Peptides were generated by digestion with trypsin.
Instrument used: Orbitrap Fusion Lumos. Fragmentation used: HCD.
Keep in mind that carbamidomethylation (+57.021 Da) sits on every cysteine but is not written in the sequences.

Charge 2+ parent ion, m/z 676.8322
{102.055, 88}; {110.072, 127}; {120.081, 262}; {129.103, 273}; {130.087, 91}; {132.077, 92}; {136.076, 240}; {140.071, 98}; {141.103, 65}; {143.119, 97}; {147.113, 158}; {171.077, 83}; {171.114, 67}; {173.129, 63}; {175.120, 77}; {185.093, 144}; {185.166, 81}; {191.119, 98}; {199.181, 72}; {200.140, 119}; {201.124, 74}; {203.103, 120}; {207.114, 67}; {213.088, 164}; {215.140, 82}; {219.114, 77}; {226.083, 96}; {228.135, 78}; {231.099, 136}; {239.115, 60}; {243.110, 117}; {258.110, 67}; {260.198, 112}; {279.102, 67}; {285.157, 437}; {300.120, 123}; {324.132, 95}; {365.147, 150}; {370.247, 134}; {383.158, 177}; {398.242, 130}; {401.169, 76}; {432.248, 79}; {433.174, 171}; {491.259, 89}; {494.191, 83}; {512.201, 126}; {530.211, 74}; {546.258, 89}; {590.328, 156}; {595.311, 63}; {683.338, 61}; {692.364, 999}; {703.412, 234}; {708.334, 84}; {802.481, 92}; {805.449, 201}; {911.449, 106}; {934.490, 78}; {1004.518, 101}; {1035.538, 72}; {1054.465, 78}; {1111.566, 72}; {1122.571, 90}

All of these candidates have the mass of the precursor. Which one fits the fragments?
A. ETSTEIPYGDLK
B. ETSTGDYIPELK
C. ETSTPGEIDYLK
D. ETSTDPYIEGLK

A fits best. Matched b and y ion counts: 10 for A, 6 for B, 6 for C and 6 for D.

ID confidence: 99%
Identified fragments: y6 (692.364), y1-H2O (129.103), Y immonium (136.076), y7 (805.449), int(PYGD) (433.174), b2-H2O (213.088), y1 (147.113), b2 (231.099), b3-H2O (300.120), a2 (203.103), y2 (260.198), y1-NH3 (130.087), y10 (1122.571), int(PYGDL) (546.258), a1 (102.055), y4 (432.248), y8 (934.490), b4-H2O (401.169), b5-H2O (530.211), y9 (1035.538), y5 (595.311)
Probable co-eluting peptide: FADDTVIVATSGR/2 at m/z 676.35, with y1 (175.120), b2 (219.114), y5 (491.259), y6 (590.328), y7 (703.412), y8 (802.481)